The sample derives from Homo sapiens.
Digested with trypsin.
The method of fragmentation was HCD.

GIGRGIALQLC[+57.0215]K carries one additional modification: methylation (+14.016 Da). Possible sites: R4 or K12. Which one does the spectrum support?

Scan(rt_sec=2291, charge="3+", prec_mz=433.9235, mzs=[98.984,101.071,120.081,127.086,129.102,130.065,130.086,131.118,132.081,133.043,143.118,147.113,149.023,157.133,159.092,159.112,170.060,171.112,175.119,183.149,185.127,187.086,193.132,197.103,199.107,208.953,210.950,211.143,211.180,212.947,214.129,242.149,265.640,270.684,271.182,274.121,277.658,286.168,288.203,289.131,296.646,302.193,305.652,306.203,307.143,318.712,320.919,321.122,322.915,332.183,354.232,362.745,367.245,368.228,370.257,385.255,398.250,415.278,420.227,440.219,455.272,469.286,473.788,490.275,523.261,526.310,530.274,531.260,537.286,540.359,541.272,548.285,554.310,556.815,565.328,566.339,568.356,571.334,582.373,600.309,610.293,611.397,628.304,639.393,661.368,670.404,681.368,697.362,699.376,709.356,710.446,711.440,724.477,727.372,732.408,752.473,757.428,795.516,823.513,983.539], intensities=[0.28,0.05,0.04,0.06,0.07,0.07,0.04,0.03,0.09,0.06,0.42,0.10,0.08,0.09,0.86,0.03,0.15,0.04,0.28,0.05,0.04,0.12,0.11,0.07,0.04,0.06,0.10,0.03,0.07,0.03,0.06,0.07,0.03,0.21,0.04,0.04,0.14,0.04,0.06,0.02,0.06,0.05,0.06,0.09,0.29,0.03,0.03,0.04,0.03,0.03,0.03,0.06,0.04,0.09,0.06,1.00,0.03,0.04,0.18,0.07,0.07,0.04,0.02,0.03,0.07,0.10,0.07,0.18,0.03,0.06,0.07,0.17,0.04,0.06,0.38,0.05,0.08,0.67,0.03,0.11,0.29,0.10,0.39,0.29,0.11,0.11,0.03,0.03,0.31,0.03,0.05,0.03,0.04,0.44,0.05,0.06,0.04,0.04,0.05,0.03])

Site assignment: R4 (GIGR[+14.0157]GIALQLC[+57.0215]K). A modification at R4 accounts for y2 at 307.143, y3 at 420.227 and b7 at 639.393, whereas one at K12 does not.

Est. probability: 99%
Peak labels:
ion	m/z
a2	143.118
y10++	565.328
y2	307.143
b7	639.393
y3	420.227
y4-NH3	531.260
y4	548.285
y5	661.368
y1	147.113
a7	611.397
b8-NH3++	368.228
b6	568.356
b5	455.272
y4-H2O	530.274
y1-H2O	129.102
int GIA	242.149
a6	540.359
b8	752.473
y10-NH3++	556.815
a4	370.257
immonium C(cam)	133.043
y6	732.408
immonium Q	101.071
y1-NH3	130.086
b2	171.112
a8	724.477
b4	398.250
y2-H2O	289.131
Likely co-fragmented peptide: GRPETSVWPLR, charge 3, m/z 433.24; its peaks: y1 175.119, b2 214.129, y2 288.203, y3 385.255, b5 541.272, y4 571.334, b6 628.304, y5 670.404, b7 727.372